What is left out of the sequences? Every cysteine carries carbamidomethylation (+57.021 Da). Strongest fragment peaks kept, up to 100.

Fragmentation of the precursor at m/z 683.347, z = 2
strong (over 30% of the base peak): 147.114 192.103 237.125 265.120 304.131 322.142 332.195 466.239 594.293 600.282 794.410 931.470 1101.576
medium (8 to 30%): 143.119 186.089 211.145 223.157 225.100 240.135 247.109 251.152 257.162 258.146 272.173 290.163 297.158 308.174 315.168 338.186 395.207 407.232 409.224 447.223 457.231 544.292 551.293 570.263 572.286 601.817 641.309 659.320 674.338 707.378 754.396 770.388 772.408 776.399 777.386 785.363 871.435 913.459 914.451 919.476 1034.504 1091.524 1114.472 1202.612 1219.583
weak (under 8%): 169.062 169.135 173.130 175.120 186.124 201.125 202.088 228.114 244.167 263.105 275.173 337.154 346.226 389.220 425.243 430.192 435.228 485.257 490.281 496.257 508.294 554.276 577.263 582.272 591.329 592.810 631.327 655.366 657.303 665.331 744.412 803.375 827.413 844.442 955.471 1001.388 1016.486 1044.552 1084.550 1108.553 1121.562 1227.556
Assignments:
  147.114 y1+
  275.173 y2+
  332.195 y3+
  447.223 y4+
  594.293 y5+
  707.378 y6+
  794.410 y7+
  931.470 y8+
  466.239 y8++
  1044.552 y9+
  1101.576 y10+
  551.293 y10++
  601.817 y11++
  265.120 b2+
  322.142 b3+
  435.228 b4+
  572.286 b5+
  659.320 b6+
  772.408 b7+
  919.476 b8+
  1034.504 b9+
  1091.524 b10+
  1219.583 b11+
  257.162 y2-H2O+
  258.146 y2-NH3+
  315.168 y3-NH3+
  430.192 y4-NH3+
  577.263 y5-NH3+
  776.399 y7-H2O+
  777.386 y7-NH3+
  913.459 y8-H2O+
  914.451 y8-NH3+
  457.231 y8-H2O++
  1084.550 y10-NH3+
  592.810 y11-H2O++
  247.109 b2-H2O+
  304.131 b3-H2O+
  554.276 b5-H2O+
  641.309 b6-H2O+
  754.396 b7-H2O+
  1016.486 b9-H2O+
  237.125 a2+
  407.232 a4+
  544.292 a5+
  631.327 a6+
  744.412 a7+
  674.338 parent-H2O++
  173.130 int. SI-CO
  186.089 int. GQ
  201.125 int. SI
  223.157 int. IH-CO
  225.100 int. HS
  251.152 int. IH
  263.105 int. FD
  308.174 int. GIH
  338.186 int. IHS
  395.207 int. GIHS
  409.224 int. TGIH
  485.257 int. HSIF
Peptide: YTGIHSIFDGQK (99%)
Bonds covered: 11 of 11
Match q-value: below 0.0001
Organism: Bombyx mori
Order not shown by the fragments: none

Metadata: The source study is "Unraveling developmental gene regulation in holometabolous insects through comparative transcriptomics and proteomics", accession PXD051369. The sample was obtained from Bombyx mori. Experimental condition: material: whole animal; time: egg, freshly laid (white); stage: egg. Proteolysis was carried out with trypsin. Fragmentation: HCD; instrument: Orbitrap Exploris 480.